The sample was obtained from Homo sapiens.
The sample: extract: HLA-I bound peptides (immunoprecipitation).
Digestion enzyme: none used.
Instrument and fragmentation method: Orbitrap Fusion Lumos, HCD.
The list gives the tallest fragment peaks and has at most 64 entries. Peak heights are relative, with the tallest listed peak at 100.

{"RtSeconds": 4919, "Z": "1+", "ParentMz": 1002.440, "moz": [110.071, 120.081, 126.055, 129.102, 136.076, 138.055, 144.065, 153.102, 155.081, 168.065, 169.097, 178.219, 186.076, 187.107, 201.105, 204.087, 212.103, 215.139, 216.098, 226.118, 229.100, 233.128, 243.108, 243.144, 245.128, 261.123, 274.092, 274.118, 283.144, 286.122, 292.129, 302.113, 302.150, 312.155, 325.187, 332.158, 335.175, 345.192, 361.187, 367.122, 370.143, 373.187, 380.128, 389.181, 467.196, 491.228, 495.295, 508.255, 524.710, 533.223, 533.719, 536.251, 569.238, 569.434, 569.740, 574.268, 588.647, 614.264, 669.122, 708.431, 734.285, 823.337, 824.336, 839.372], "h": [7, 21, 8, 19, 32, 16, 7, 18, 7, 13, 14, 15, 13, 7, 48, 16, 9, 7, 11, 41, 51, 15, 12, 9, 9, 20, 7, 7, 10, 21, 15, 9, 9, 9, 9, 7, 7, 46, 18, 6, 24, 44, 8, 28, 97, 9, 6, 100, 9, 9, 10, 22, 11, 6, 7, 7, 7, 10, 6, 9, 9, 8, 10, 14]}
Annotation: 120.081 -> imm. F, 136.076 -> imm. Y, 226.118 -> internal PAG, 233.128 -> a2, 261.123 -> b2, 286.122 -> internal PMG, 302.150 -> internal GFP, 332.158 -> b3, 361.187 -> a4, 370.143 -> y3, 373.187 -> internal PAGF, 389.181 -> b4, 467.196 -> y4, 508.255 -> a5, 536.251 -> b5, 614.264 -> y5, 839.372 -> y8
ID: YPAGFPMGY
Confidence: 0.99
Elemental formula: C49H63N9O12S; Cleavages seen: 6 of 8; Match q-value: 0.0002; Species: Homo sapiens; Observed mass: 1001.433 Da; Order not shown by the fragments: M7-Y9